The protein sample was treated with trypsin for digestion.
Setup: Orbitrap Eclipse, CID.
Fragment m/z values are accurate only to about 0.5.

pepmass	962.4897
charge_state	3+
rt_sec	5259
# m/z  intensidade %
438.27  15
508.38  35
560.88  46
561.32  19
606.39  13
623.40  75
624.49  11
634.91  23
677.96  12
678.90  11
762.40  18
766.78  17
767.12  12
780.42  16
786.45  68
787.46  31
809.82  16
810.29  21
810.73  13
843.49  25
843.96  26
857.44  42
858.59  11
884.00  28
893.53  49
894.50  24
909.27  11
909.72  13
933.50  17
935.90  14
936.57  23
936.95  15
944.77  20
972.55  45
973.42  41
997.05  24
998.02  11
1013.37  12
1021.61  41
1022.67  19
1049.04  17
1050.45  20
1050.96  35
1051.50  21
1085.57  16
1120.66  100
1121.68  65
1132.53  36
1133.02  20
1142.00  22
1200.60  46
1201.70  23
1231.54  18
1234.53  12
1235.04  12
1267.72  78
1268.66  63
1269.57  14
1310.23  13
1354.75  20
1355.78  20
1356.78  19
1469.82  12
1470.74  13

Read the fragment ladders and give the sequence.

Precursor neutral mass is 2884.447 Da (m/z 962.4897, charge state 3+).

The y ladder begins at 19.018 (water plus a proton) and is read from the C-terminus:
y2 508.38: +489.36 = a gap, perhaps G + K(+304.21)
y3 623.40: +115.02 = D
y4 786.45: +163.05 = Y
y5 857.44: +70.99 = A
y6 972.55: +115.11 = D
y7 1085.57: +113.02 = L/I
y8 1200.60: +115.03 = D
What is left from the last y ion to MH+: 1684.85 = a gap, left open

b series, reading in from the N-terminus, initial value a proton (1.007):
b 606.39: +605.38 = a gap, perhaps D + W, after taking off the terminal +304.21
b 780.42: +174.03 = a gap consistent with S + S
b 893.53: +113.11 = L/I
b 1021.61: +128.08 = Q
b 1120.66: +99.05 = V
b 1267.72: +147.06 = F
b 1354.75: +87.03 = S
b 1469.82: +115.07 = D

Across the two ladders, b 1469.82 to the complement of y 1200.60: 216.04 = a gap, perhaps D + T, or E + S

What the steps support is <605.38><174.03>LQVFSD<216.04>DLDAYD<489.36>; they leave the rest open. L = Leu or Ile.

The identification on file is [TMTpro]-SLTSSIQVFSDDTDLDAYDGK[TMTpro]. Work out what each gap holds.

[TMTpro]-SLT weighs 605.371, for the gap of 605.38.
SS weighs 174.064, for the gap of 174.03.
DT weighs 216.075, for the gap of 216.04.
GK[TMTpro] weighs 489.324, for the gap of 489.36.
The whole peptide comes to 2884.448 Da, against 2884.447 measured.

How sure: very strong
Identified fragments: {"y2 +GK[TMTpro]": 508.38, "y3 +D": 623.40, "y4 +Y": 786.45, "y5 +A": 857.44, "y6 +D": 972.55, "y7 +L": 1085.57, "y8 +D": 1200.60, "y12 2+": 809.82, "y15 2+ +QVF": 997.05, "b3 +[TMTpro]-SLT": 606.39, "b5 +SS": 780.42, "b6 +I": 893.53, "b7 +Q": 1021.61, "b8 +V": 1120.66, "b8 2+": 560.88, "b9 +F": 1267.72, "b10 +S": 1354.75, "b10 2+": 677.96, "b11 +D": 1469.82, "b13 2+ +DT": 843.49, "b17 2+": 1050.96, "b18 2+ +Y": 1132.53, "b5-H2O": 762.40, "y3 13C": 624.49, "y4 13C": 787.46, "y5 13C": 858.59, "b6 13C": 894.50, "b7 13C": 1022.67, "b8 13C": 1121.68, "y8 13C": 1201.70, "b9 13C": 1268.66, "b10 13C": 1355.78, "b11 13C": 1470.74}